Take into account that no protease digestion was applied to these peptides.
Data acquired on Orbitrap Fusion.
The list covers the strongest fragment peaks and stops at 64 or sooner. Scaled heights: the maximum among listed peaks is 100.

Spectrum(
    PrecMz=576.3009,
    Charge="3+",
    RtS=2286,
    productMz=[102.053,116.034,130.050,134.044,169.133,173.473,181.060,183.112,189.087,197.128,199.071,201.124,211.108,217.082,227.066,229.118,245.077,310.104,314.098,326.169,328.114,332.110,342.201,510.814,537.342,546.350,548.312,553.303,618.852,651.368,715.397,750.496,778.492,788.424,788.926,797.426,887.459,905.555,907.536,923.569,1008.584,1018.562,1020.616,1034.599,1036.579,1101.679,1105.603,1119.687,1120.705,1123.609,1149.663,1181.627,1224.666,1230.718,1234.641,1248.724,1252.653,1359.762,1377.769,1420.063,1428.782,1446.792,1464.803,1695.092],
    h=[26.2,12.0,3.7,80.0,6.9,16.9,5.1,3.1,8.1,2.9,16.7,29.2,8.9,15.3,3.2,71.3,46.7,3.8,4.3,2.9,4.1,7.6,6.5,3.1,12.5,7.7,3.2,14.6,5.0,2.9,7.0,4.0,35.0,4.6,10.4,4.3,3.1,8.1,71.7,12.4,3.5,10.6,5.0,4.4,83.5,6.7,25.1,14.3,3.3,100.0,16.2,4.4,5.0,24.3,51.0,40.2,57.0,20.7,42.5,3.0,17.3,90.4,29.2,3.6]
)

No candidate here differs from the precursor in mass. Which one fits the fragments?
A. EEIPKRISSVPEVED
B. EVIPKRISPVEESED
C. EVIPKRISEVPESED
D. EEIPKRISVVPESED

B, sequence EVIPKRISPVEESED. Tally of matched b and y ions: 4 for A, 11 for B, 8 for C and 5 for D.

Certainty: almost certain, 99%
Explained peaks: 1446.792: b13-H2O+, 134.044: y1+, 229.118: b2+, 245.077: y2-H2O+, 1377.769: b12+, 1248.724: b11+, 201.124: a2+, 1464.803: b13+, 102.053: a1+, 1230.718: b11-H2O+, 1359.762: b12-H2O+, 199.071: internal ES-H2O, 217.082: internal ES, 1119.687: b10+, 923.569: b8+, 116.034: y1-H2O+, 211.108: b2-H2O+, 905.555: b8-H2O+, 189.087: internal ES-CO, 332.110: y3-H2O+, 169.133: internal PV-CO, 1101.679: b10-H2O+, 342.201: b3+, 1020.616: b9+, 788.424: b14-H2O++, 797.426: b14++, 510.814: b9++, 326.169: internal PVE, 197.128: internal PV